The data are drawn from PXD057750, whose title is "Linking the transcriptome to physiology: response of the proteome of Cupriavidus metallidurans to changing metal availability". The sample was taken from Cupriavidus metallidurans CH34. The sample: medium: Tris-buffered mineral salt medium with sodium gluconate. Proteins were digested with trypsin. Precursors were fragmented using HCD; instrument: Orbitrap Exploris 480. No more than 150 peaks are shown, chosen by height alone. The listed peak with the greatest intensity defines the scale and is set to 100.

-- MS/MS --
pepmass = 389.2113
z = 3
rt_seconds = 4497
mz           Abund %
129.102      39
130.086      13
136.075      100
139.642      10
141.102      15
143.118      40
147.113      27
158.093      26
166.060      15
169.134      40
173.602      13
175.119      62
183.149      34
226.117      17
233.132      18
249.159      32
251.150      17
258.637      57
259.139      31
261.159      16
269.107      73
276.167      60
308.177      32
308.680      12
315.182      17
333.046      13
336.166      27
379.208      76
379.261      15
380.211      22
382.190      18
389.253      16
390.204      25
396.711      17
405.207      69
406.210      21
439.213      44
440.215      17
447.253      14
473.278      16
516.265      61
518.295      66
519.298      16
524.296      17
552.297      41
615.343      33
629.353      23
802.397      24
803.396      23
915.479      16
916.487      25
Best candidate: M[+15.9949]LLYLHGFR
Confidence in the match: 99%
Modifications: oxidation on M1
Elemental formula: C55H84N14O12S
Calculated mass: 1164.6114 Da
Precursor mass error: +0.6 ppm
Share of listed intensity explained: 34%
Bond coverage: 5 of 8
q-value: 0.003
What each peak is: imm(Y) = 136.075 | y1-NH3 = 158.093 | y1 = 175.119 | a2 = 233.132 | y4++ = 258.637 | y4++ 13C = 259.139 | y5++ = 315.182 | y3 = 379.208 | y3 13C = 380.211 | y6++ = 396.711 | b4-CH4SO = 473.278 | y4 = 516.265 | y5 = 629.353